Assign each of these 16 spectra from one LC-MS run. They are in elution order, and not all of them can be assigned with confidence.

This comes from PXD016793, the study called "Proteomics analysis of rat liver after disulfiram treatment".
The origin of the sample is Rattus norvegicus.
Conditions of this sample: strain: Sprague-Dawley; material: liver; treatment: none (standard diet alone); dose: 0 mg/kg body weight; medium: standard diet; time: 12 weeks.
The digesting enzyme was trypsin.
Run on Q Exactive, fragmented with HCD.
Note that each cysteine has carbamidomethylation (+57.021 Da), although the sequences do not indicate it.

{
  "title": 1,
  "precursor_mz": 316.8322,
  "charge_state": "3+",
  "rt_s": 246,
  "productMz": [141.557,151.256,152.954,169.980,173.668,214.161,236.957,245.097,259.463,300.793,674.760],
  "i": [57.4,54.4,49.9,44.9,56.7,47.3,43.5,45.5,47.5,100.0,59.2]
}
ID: unassigned

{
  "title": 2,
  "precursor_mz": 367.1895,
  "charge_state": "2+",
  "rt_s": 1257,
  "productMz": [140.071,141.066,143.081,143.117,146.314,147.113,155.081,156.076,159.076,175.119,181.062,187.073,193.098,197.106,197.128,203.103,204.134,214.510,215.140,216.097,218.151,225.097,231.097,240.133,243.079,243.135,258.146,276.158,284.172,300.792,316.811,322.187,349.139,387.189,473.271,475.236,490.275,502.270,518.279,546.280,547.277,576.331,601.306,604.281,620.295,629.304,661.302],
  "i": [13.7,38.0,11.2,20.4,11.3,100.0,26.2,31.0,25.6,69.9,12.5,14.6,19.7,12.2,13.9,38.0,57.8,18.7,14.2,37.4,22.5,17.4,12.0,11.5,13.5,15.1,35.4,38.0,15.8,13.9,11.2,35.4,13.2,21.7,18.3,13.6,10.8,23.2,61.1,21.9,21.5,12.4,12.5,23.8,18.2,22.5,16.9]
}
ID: unassigned

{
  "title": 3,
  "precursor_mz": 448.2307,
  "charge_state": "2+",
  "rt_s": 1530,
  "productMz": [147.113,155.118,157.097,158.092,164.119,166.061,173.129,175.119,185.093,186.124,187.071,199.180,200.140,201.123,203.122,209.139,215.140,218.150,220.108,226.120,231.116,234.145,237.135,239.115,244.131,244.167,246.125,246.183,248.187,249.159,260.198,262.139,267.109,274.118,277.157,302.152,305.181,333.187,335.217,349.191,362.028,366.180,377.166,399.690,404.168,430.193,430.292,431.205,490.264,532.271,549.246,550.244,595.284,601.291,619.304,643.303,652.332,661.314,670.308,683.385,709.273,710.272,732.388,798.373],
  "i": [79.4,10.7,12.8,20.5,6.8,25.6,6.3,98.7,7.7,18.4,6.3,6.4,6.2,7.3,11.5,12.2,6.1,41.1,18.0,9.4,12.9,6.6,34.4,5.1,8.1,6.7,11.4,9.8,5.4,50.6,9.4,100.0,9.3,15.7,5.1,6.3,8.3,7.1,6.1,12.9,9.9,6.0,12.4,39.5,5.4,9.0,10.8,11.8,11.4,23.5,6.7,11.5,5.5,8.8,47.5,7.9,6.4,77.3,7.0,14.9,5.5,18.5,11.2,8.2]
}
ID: YIEGQSAK (confidence 90%)
Assigned peaks:
  147.11 y1
  200.14 y2-H2O
  201.12 y2-NH3
  218.15 y2
  249.16 a2
  277.16 b2
  305.18 y3
  490.26 y5
  601.29 y6-H2O
  619.30 y6
  732.39 y7
Apparently also in the isolation window: VHEEIDR [z=2] - y1 175.12, b2 237.14, b3 366.18, y4 532.27, y5 661.31, y6 798.37

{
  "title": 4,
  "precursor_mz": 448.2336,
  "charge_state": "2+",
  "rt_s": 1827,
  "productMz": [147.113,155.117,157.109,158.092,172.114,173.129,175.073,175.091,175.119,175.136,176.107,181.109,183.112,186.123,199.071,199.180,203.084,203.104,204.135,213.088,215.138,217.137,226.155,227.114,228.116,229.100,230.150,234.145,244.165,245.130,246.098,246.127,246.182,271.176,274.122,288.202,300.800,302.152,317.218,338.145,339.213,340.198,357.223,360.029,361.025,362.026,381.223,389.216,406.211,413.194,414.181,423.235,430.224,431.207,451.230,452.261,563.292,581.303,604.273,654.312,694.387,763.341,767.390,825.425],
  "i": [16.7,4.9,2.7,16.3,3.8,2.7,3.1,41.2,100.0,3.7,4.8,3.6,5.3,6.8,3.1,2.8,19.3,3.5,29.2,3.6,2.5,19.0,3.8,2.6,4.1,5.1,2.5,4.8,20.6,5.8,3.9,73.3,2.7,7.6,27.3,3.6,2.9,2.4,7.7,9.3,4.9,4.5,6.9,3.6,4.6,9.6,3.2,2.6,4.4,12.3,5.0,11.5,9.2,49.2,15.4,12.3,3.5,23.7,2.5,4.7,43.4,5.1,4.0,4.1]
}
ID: none found

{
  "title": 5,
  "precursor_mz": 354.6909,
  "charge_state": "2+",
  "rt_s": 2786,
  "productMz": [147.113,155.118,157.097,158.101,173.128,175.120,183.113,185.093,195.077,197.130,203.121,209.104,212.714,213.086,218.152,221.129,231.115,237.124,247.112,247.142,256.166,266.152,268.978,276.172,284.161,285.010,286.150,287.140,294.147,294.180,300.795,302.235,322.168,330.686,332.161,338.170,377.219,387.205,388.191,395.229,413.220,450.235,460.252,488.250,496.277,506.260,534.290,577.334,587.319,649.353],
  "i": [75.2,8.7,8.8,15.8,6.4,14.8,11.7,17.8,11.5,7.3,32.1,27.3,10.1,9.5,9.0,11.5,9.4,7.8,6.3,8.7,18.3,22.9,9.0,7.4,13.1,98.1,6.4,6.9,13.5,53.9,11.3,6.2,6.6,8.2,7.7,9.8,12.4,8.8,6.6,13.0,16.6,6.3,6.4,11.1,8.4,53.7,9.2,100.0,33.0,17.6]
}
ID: unknown

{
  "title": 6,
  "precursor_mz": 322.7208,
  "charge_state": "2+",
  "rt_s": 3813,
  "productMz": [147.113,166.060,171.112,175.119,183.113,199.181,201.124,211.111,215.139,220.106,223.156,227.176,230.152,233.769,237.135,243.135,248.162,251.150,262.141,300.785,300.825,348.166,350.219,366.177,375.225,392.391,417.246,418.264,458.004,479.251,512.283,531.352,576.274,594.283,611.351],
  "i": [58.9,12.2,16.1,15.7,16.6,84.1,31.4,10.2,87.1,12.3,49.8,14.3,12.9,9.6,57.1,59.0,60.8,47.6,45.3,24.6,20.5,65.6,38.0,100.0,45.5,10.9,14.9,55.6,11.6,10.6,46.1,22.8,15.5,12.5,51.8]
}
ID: no peptide assigned

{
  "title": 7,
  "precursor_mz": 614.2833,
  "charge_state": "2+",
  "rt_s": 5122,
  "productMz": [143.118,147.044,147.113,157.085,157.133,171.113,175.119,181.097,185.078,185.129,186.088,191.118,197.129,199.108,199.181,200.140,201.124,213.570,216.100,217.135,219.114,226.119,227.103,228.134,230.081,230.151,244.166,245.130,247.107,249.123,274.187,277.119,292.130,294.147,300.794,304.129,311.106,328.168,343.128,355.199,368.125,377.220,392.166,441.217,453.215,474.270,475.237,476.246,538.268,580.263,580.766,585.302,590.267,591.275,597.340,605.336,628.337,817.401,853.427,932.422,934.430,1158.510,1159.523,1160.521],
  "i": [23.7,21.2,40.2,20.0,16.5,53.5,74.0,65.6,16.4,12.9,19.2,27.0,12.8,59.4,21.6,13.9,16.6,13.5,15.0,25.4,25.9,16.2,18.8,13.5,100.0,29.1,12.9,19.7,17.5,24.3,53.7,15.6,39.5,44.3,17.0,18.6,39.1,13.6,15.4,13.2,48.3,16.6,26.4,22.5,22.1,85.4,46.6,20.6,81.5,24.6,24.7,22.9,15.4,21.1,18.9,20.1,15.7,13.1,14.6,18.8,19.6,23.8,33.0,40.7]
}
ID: no peptide assigned
A peptide near this m/z would explain some peaks: YM[+15.9949]GLPTPEDNLDHYR [z=3] - y1 175.12, b2 311.11, b3 368.13, y4 590.27, y6 817.40, y7 932.42, y9 1158.51

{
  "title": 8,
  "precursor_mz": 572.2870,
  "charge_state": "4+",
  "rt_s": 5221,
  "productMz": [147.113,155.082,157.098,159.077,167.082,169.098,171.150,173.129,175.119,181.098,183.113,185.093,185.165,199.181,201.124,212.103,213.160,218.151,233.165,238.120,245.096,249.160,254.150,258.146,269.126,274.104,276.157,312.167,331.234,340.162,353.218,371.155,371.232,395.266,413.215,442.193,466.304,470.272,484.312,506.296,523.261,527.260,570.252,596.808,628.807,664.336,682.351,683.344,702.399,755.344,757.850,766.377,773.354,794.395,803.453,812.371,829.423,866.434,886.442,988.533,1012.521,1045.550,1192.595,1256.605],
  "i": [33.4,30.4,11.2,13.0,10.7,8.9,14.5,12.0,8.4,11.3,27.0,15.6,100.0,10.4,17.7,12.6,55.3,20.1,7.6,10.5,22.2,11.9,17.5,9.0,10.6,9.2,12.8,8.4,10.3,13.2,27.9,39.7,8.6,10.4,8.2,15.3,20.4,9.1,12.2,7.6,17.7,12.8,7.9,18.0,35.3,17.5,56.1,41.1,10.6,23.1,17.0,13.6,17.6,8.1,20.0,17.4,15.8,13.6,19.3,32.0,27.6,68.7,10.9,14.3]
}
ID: unassigned
A peptide near this m/z would explain some peaks: HQGSLYSLFPDHSVK [z=3] - y1 147.11, y4 470.27, b5 523.26, y6 682.35, b7 773.35, y7 829.42, b8 886.44, y10 1192.60

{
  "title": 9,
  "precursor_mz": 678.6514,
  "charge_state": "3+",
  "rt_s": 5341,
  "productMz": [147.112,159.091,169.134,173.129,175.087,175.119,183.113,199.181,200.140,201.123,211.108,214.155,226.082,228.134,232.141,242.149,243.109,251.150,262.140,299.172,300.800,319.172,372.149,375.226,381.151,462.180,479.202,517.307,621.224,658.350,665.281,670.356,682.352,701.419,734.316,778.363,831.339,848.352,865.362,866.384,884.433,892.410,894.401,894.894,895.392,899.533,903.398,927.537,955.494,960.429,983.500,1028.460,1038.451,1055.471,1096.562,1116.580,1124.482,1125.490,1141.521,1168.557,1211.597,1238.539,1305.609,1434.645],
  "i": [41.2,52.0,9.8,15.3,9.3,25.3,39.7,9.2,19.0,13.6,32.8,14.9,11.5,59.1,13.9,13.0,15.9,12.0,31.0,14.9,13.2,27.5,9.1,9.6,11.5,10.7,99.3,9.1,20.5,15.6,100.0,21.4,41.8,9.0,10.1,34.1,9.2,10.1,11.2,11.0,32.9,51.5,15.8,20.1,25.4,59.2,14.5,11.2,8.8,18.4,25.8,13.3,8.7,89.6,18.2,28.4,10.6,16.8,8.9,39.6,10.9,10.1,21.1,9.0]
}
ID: none found

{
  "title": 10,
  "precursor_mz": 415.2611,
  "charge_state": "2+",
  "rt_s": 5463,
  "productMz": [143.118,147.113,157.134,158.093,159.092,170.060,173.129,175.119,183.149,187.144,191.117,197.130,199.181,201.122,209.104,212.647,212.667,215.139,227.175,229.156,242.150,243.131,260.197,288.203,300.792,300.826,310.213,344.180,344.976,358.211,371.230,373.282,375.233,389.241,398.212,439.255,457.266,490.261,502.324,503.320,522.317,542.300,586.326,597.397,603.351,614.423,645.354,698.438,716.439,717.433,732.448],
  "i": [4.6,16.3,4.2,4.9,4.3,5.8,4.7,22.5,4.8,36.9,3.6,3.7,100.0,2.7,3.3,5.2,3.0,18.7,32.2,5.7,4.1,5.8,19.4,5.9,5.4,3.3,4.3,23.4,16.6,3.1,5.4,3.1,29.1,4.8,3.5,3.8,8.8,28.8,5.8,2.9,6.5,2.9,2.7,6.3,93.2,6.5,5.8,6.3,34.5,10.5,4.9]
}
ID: LLIDSLR (confidence 45%); alternatively IILDSIR (confidence 45%)
Assigned peaks, assuming the first:
  158.09 y1-NH3
  173.13 internal SL-CO
  175.12 y1
  199.18 a2
  201.12 internal SL
  227.18 b2
  288.20 y2
  358.21 y3-NH3
  375.23 y3
  490.26 y4
  603.35 y5

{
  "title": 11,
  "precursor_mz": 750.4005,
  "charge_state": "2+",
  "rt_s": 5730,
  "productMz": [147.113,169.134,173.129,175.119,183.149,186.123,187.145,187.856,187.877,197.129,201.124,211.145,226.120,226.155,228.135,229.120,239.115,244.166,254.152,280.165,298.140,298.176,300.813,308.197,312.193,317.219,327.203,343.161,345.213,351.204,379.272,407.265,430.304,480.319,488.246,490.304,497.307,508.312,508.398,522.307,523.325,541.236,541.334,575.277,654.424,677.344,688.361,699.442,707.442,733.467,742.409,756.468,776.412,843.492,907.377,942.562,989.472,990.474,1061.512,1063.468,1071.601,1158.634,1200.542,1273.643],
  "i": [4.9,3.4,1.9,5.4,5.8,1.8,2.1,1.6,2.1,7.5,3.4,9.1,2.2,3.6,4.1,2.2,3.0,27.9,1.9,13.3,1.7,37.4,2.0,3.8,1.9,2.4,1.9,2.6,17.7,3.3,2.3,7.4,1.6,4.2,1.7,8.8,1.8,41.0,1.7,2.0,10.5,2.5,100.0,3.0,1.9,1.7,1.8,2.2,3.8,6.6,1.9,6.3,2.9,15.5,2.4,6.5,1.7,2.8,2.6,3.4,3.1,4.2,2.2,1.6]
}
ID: unidentified

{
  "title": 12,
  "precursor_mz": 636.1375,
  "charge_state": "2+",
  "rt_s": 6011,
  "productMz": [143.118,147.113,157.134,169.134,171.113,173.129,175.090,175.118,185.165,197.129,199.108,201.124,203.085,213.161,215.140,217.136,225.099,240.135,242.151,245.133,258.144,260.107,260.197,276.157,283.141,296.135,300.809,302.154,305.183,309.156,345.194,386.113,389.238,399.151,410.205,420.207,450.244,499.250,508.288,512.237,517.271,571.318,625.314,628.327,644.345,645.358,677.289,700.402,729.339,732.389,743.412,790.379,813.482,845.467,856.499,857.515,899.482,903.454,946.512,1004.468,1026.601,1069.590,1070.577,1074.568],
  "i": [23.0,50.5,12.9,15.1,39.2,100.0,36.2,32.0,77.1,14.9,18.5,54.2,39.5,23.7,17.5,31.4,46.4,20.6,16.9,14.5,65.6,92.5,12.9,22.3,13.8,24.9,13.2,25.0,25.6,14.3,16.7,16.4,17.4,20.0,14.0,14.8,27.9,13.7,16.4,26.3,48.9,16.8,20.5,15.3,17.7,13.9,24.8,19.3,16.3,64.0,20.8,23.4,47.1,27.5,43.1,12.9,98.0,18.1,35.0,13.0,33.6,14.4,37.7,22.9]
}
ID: none found
A peptide near this m/z would explain some peaks: DLKQEDFQLLCPDGTK [z=3] - y1 147.11, y3 305.18, y4 420.21, y6 677.29, b6 729.34, y7 790.38, y8 903.45, b8 1004.47

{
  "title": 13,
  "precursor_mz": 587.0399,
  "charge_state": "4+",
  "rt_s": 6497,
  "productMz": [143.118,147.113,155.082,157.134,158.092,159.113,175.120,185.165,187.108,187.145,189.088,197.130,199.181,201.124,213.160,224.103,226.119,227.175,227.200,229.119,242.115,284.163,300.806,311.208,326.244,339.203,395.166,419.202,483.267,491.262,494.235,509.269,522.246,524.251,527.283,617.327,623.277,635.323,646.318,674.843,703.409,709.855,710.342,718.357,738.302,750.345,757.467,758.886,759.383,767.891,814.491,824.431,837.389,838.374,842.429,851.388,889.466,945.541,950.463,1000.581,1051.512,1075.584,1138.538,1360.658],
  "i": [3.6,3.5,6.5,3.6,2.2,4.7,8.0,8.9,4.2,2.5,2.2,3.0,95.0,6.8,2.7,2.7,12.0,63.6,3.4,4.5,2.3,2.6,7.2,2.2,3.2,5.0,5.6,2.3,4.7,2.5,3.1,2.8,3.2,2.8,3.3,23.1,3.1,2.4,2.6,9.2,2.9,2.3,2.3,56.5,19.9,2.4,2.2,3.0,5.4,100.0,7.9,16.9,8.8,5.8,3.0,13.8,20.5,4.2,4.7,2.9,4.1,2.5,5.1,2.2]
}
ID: no reliable match

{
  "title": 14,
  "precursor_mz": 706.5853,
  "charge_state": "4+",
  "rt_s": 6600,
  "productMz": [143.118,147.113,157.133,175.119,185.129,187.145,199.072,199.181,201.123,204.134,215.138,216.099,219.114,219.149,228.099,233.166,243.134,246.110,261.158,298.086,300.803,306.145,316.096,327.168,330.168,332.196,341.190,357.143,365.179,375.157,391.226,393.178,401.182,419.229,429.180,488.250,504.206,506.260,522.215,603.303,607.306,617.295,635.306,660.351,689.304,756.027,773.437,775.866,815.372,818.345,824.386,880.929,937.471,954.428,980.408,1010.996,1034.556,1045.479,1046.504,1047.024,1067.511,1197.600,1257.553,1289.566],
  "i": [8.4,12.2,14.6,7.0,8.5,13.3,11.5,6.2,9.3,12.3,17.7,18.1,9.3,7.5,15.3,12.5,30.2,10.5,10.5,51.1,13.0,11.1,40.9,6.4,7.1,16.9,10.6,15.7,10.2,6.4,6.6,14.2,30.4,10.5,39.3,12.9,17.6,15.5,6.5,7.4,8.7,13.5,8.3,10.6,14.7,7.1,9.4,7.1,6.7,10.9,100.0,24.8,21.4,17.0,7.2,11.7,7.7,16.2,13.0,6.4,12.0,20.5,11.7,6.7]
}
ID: unidentified

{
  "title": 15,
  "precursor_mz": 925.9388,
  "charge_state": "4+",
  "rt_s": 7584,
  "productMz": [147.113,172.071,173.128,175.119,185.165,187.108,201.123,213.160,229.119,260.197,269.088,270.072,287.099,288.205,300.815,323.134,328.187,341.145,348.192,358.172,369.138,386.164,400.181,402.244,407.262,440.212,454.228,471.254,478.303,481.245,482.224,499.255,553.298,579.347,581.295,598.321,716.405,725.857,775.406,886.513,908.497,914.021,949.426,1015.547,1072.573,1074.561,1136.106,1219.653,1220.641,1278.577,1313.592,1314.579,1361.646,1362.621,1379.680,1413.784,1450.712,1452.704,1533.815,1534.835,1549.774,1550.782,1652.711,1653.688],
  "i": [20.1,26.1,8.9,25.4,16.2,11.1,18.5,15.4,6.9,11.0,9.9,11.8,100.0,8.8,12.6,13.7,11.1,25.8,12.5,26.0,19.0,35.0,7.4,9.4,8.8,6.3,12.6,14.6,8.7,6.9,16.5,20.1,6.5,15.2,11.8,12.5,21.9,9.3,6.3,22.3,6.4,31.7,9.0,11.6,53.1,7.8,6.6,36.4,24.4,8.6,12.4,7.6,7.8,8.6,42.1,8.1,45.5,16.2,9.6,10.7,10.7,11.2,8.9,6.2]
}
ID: unidentified

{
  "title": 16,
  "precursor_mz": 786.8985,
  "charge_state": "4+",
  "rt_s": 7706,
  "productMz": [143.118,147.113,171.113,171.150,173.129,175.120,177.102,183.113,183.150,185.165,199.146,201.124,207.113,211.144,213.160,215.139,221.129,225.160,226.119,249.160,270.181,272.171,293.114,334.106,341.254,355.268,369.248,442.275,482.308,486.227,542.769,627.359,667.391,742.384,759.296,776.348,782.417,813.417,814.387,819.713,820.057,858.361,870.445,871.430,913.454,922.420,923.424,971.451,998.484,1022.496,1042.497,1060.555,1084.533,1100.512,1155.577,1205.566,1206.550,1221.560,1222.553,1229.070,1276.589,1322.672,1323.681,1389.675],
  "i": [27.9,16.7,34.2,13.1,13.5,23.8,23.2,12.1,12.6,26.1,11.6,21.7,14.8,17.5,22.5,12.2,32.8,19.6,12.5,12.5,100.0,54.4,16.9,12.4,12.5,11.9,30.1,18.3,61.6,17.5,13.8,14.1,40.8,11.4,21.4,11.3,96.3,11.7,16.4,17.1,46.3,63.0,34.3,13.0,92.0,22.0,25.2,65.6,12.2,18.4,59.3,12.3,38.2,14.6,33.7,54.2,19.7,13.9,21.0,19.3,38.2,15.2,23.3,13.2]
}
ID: unassigned